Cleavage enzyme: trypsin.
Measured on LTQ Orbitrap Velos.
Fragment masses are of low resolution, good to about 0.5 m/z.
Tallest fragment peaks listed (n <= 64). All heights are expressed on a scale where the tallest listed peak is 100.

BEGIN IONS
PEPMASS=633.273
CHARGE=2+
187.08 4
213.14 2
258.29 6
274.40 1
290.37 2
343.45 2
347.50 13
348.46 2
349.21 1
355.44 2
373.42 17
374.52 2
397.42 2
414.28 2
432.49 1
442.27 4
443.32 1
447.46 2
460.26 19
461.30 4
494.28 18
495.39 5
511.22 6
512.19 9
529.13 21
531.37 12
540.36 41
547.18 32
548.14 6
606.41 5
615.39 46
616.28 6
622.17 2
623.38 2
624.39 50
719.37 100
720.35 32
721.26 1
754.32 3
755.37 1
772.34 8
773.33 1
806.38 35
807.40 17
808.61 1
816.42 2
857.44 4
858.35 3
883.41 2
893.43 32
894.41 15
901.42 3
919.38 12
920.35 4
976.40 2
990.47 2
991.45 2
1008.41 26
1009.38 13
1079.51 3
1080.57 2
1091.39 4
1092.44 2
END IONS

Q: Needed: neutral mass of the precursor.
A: It comes to 1264.531 Da, via (m/z − 1.00728) × 2.

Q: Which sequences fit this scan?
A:
#1 DAADSSPQFGDR [0.99]

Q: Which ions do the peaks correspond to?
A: b2 187.08, b3 258.29, b5-H2O 442.27, b5-H2O 13C 443.32, y8^2 447.46, b5 460.26, b5 13C 461.30, y4 494.28, y4 13C 495.39, b6-H2O 529.13, y10-H2O^2 531.37, y10^2 540.36, b6 547.18, b6 13C 548.14, prec-H2O^2 624.39, y6 719.37, y6 13C 720.35, b8-H2O 754.32, b8 772.34, b8 13C 773.33, y7 806.38, y7 13C 807.40, y8 893.43, y8 13C 894.41, b9-H2O 901.42, b9 919.38, b9 13C 920.35, b10 976.40, y9 1008.41, y9 13C 1009.38, y10 1079.51, y10 13C 1080.57, b11 1091.39, b11 13C 1092.44

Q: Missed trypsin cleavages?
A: Zero missed sites.

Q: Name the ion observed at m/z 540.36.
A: It is y10^2 at m/z 540.36: the last 10 residues (ADSSPQFGDR), charge 2+.

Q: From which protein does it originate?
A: Delta-aminolevulinic acid dehydratase (hemB, P77969), residues 209 to 220.

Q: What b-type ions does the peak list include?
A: b2, b3, b5, b6, b8, b9, b10 and b11.